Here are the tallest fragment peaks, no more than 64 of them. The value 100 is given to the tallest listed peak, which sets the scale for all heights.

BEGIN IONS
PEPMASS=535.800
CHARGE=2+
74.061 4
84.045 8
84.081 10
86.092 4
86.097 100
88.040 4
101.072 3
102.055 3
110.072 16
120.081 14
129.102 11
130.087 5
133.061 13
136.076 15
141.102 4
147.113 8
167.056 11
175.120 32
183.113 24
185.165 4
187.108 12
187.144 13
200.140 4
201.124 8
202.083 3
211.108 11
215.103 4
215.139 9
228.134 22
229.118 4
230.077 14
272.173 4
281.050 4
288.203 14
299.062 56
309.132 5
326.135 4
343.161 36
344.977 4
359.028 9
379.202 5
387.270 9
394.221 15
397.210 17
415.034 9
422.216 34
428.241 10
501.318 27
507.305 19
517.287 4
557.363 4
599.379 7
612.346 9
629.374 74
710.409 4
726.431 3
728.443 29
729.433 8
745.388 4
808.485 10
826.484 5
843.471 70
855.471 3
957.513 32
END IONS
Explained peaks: 175.120 y1 +R, 288.203 y2 +L, 387.270 y3 +V, 501.318 y4 +N, 629.374 y5 +Q, 728.443 y6 +V, 843.471 y7 +D, 957.513 y8 +N, 228.134 b2 +LN, 343.161 b3 +D, 612.346 y5-17, 211.108 b2-17, 326.135 b3-17, 200.140 a2, 187.108 internal-DV-28, 202.083 internal-ND-28, 215.103 internal-DV, 230.077 internal-ND, 84.045 immonium Q-17, 86.097 immonium L/I, 88.040 immonium D, 101.072 immonium Q
Suggested sequence: LNDVQNVLR
ID confidence: 0.99
Modified residues: none
Chemical formula: C45H79N15O15
Explained intensity: 55%
Backbone bonds with an ion: 8 of 8

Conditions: Source species: Sordaria macrospora. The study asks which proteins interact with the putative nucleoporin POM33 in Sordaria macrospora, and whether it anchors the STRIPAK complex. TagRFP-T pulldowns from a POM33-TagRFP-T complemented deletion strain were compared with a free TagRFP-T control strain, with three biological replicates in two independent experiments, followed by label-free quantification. Sample details: material: mycelium; medium: biomalt maize medium (BMM), liquid; time: 3 days growth; extract: anti-TagRFP-T pulldown, in-gel tryptic digest. The digesting enzyme was trypsin. The instrument used was Q Exactive HF. Peaks come from MaxQuant's processed lists, in which most multiply charged fragments are given as 1+.